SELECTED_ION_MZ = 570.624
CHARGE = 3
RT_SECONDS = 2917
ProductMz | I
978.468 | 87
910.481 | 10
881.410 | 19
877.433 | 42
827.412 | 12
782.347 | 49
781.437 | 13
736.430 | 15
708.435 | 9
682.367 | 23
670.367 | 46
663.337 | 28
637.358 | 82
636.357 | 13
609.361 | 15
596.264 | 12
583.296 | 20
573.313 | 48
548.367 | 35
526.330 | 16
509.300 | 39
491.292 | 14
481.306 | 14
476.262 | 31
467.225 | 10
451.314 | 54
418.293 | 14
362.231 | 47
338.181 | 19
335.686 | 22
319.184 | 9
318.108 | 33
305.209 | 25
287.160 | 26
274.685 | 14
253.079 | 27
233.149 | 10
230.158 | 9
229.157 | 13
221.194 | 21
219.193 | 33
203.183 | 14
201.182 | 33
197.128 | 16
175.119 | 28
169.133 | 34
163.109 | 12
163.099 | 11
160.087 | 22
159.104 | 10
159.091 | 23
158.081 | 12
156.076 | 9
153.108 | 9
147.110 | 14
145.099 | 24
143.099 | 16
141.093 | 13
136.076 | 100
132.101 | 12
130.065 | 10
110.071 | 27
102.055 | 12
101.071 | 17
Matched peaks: y1 = 175.119, y4 = 476.262, y5 = 573.313, y5++ = 287.160, y6 = 670.367, y6++ = 335.686, b1 = 491.292, b3 = 663.337, b5 = 877.433, Imm-Y = 136.076, Imm-W = 159.091
Candidate sequences:
* [+304.2054]-WGDVDYPPPFGR, 99%
Calculated mass: 1708.8516 Da
Bonds covered: 7 of 11
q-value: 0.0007
Protein match: ATP citrate synthase (C7M84_016871, A0A3R7PAD7)
Taxon: Penaeus vannamei
Stretches of unproven order: G2-D3, V4-D5, P9-G11

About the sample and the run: The sample was taken from Penaeus vannamei. Recorded for this sample: material: hepatopancreas; treatment: white spot syndrome virus infection; time: 12 h post infection. The digestion used trypsin. Instrument for these spectra: Q Exactive HF.